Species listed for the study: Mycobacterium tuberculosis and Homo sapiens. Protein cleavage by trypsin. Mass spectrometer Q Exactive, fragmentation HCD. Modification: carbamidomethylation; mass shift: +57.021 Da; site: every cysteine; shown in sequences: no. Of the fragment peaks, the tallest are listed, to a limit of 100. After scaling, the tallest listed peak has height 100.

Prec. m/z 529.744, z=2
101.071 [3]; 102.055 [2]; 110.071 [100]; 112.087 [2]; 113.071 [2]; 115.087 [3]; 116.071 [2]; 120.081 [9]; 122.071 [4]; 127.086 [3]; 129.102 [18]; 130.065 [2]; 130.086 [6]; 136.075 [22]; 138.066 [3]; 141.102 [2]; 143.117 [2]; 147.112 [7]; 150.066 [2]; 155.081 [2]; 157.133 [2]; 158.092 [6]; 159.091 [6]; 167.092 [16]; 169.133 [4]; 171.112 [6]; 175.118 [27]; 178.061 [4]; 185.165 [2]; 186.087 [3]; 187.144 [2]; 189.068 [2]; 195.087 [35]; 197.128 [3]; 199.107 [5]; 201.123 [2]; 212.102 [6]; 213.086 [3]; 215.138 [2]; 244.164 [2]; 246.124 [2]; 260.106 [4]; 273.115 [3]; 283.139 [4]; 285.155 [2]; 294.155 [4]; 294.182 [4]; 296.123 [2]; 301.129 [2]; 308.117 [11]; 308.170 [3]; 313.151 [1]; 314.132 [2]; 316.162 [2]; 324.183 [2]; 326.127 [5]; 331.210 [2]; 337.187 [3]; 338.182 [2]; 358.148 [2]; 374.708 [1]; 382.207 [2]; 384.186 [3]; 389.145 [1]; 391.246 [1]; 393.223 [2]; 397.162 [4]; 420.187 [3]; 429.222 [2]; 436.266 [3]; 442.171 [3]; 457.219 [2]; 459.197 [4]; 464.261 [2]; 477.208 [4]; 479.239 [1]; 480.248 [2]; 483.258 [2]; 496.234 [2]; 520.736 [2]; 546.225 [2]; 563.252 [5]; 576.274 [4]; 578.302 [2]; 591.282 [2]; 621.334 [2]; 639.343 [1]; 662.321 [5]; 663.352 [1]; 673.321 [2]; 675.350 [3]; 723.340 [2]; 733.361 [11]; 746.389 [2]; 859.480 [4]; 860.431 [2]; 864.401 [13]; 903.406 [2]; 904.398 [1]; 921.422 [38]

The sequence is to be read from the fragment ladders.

The precursor has m/z 529.744 and charge 2+, which gives a neutral mass of 1057.473 Da.

y series, C-terminal residue first, counted from water plus a proton (19.018):
y1 175.118: +156.100 = R
y? 563.252: +388.134 = a gap, not read here
y? 662.321: +99.069 = V
y? 733.361: +71.040 = A
y? 864.401: +131.040 = M
y? 921.422: +57.021 = G
From the last y ion to the intact peptide (MH+): 137.06 = H

The b-ion series, read from the N-terminus, with a start of 1.007 (one proton):
b2 195.087: +194.080 = possibly G + H
b3 326.127: +131.040 = M
b4 397.162: +71.035 = A
b5 496.234: +99.072 = V

Sequence with mass gaps: HGMAV[gap 388.134]R.

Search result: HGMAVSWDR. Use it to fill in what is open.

The gap of 388.134 is SWD, calculated 388.138.
Total: 1057.476 Da calculated, 1057.473 Da from the precursor.

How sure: 99%
Peak identities:
m/z 175.12: y1+
m/z 563.25: y4+
m/z 662.32: y5+
m/z 733.36: y6+
m/z 864.40: y7+
m/z 921.42: y8+
m/z 195.09: b2+
m/z 326.13: b3+
m/z 397.16: b4+
m/z 496.23: b5+
m/z 158.09: y1-NH3+
m/z 459.20: y3-NH3+
m/z 546.23: y4-NH3+
m/z 903.41: y8-H2O+
m/z 904.40: y8-NH3+
m/z 308.12: b3-H2O+
m/z 167.09: a2+
m/z 520.74: precursor-H2O++
m/z 143.12: internal AV-CO
m/z 171.11: internal AV
m/z 189.07: internal GM
m/z 260.11: internal GMA
m/z 389.15: internal SWD
m/z 110.07: immonium H
m/z 112.09: immonium R-NH3
m/z 159.09: immonium W